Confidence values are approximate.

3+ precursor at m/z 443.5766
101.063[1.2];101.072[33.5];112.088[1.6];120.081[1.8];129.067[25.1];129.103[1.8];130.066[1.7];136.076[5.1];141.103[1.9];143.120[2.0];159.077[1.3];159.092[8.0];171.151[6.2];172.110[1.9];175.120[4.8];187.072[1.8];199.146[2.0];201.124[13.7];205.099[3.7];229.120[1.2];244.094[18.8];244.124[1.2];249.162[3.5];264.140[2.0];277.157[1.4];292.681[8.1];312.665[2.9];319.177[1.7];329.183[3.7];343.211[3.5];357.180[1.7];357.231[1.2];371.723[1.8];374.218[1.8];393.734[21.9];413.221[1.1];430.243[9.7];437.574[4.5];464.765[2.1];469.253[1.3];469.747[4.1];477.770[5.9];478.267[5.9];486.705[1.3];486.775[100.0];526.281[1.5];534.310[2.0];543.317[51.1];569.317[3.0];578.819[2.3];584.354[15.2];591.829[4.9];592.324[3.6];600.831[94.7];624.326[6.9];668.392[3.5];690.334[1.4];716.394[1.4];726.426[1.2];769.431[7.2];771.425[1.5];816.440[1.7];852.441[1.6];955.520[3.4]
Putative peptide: GADIWTVRPTGR, very strong
Modified residues: none
Elemental formula: C58H93N19O17
Calculated mass: 1327.6997 Da
Bonds covered: 7 of 11
Source protein: Translocation protein TolB (C3Y92_14110, A0A4P6HM55)
Stretches of unproven order: G1-A2, V7-R8, P9-G11
Explained peaks:
- a2, 101.07
- imm. R-NH3, 112.09
- b2, 129.07
- TG internal, 159.08
- imm. W, 159.09
- y1, 175.12
- AD internal, 187.07
- TV internal, 201.12
- DI internal, 229.12
- b3, 244.09
- a4, 329.18
- y6++, 343.21
- b4, 357.18
- y7++, 393.73
- y4-NH3, 413.22
- y4, 430.24
- prec-H2O+++, 437.57
- y8-H2O++, 477.77
- y8-H2O++ 13C, 478.27
- y8++, 486.78
- y9-H2O++, 534.31
- y9++, 543.32
- y5-NH3, 569.32
- y10-H2O++, 591.83
- y10-NH3++, 592.32
- y10++, 600.83
- y6-NH3, 668.39
- y7-NH3, 769.43
- y8-NH3, 955.52

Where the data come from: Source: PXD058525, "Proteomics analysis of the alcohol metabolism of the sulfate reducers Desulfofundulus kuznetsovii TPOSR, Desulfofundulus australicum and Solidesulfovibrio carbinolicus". Protease: trypsin. Mass spectrometer Orbitrap Exploris 480, fragmentation HCD.